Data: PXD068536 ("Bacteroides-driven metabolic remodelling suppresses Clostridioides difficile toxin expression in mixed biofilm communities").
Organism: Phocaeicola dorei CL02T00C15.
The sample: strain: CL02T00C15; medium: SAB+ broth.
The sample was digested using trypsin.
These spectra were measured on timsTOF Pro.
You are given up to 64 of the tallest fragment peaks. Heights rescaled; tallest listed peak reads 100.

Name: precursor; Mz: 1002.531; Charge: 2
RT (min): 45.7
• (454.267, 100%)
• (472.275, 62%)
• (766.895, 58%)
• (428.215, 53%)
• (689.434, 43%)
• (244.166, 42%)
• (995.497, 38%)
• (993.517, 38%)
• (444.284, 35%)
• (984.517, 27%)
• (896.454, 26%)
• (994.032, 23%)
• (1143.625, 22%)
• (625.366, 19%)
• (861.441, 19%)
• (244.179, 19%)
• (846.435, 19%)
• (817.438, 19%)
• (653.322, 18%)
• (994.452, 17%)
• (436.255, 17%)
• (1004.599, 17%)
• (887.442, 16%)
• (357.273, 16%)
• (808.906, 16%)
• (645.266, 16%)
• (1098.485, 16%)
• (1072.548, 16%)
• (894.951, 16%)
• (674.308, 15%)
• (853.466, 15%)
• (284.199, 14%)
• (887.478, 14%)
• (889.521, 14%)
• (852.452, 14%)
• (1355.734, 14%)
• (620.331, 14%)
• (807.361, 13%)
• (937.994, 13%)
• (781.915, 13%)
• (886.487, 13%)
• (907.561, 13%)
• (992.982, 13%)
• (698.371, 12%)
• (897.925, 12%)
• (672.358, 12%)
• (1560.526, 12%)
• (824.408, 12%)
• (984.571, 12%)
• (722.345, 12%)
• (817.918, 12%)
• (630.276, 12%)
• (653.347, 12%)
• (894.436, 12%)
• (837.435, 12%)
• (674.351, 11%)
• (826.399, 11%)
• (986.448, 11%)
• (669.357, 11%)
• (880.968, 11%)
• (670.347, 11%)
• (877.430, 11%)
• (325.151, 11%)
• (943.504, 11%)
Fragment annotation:
- y2, 244.166
- b3, 284.199
- a5, 444.284
- b5-H2O, 454.267
- b5, 472.275
- b7, 698.371
- y14++, 766.895
- y15-NH3++, 808.906
- b8, 861.441
- y8, 886.487
- y17-H2O++, 887.442
- y17++, 896.454
- precursor-H2O++, 993.517
- y11, 1143.625
Best match: IVASTPEYGTVTAEDIIPK
ID confidence: 0.90
Chemical formula: C90H146N20O31; Calculated mass: 2003.0463 Da; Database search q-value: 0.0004